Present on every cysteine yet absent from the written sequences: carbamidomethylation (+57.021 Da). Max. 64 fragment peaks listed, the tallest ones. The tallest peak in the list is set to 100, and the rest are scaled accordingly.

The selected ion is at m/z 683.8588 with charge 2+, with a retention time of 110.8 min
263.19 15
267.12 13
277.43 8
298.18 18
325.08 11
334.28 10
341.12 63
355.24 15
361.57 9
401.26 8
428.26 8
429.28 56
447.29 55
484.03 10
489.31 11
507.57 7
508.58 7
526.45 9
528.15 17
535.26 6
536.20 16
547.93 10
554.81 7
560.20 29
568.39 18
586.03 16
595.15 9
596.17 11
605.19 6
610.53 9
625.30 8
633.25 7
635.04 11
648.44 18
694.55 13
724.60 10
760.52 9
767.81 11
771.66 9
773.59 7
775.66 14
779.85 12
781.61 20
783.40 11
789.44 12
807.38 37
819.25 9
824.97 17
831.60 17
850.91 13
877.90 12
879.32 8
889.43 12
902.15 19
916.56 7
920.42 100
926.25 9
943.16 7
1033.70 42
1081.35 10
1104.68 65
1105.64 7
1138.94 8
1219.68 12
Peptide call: LATSYSALILADE
Confidence: secure, 99%
Next best: nothing close
Modifications: none
Elemental formula: C61H99N13O22
Explained intensity: 47%
Cleavages seen: 7 of 12
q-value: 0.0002
Measured neutral mass: 1365.703 Da
Order not fixed by the main ion series: L1-Y5, S6-A7
Annotated peaks: y2 at 263.19 | y3 at 334.28 | y4 at 447.29 | y5 at 560.20 | y8 at 831.60 | b5 at 536.20 | b7 at 694.55 | b8 at 807.38 | b9 at 920.42 | b10 at 1033.70 | b11 at 1104.68 | b12 at 1219.68 | y4-H2O at 429.28 | b4-H2O at 355.24 | b6-H2O at 605.19 | b8-H2O at 789.44 | b11 isotope at 1105.64

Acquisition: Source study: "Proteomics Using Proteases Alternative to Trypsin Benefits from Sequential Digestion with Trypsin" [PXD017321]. The biological material was derived from Schizosaccharomyces pombe OY26. Experimental condition: strain: oy26; material: whole cell lysate; extract: in-gel digest with GluC. The digestion used Glu-C. Fragment spectra were generated by CID and measured on LTQ Orbitrap Elite. Fragment masses are of low resolution, good to about 0.5 m/z.